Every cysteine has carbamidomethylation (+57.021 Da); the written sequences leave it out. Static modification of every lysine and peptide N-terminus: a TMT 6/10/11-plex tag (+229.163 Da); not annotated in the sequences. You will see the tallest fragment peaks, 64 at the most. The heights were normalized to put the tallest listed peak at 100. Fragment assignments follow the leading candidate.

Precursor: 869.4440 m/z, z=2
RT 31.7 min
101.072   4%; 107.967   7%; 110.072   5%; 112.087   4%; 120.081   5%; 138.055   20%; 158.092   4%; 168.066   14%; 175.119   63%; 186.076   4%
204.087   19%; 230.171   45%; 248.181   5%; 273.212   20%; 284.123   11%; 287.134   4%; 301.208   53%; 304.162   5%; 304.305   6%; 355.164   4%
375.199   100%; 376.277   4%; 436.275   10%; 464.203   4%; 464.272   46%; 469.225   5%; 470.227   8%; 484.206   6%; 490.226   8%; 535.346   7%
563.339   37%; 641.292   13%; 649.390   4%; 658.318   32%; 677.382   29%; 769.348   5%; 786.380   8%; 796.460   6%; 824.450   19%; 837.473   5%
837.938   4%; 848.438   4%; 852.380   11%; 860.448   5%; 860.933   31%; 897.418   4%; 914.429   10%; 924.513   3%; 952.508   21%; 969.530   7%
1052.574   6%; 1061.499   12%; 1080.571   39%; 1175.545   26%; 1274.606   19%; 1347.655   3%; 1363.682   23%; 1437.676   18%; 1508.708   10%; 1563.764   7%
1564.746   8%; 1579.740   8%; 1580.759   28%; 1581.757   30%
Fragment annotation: 101.07 [immonium Q]; 112.09 [immonium R-NH3]; 120.08 [immonium F]; 158.09 [y1-NH3]; 175.12 [y1]; 230.17 [cleaved tag]; 273.21 [a1]; 284.12 [internal PAD]; 287.13 [y2-NH3]; 301.21 [b1]; 304.16 [y2]; 355.16 [internal PADA]; 375.20 [y3]; 436.28 [a2]; 464.27 [b2]; 484.21 [internal PADAE]; 490.23 [y4]; 535.35 [a3]; 563.34 [b3]; 641.29 [y6-NH3]; 649.39 [a4]; 658.32 [y6]; 677.38 [b4]; 769.35 [y7-NH3]; 786.38 [y7]; 796.46 [a5]; 824.45 [b5]; 860.93 [prec-NH3^2]; 914.43 [y8]; 924.51 [a6]; 952.51 [b6]; 1052.57 [a7]; 1061.50 [y9]; 1080.57 [b7]; 1175.55 [y10]; 1274.61 [y11]; 1363.68 [b10]; 1437.68 [y12]; 1563.76 [b12]
Hits: {"AYVNFQQPADAER": "99%"}
Elemental formula: C74[13C]4H117N20[15N]O24
Theoretical neutral mass: 1736.8685 Da
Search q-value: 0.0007
Measured neutral mass: 1736.873 Da
Specificity: one end was not made by the enzyme
Residues whose order the peaks leave open: P8-A9

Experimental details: Taxon: Rattus norvegicus. Experimental condition: material: adenohypophysis; multiplexed conditions: negative control and GnRH (gonadorelin) treated. Protease for the digest: trypsin. Fragmentation by HCD; spectra measured on Q Exactive HF.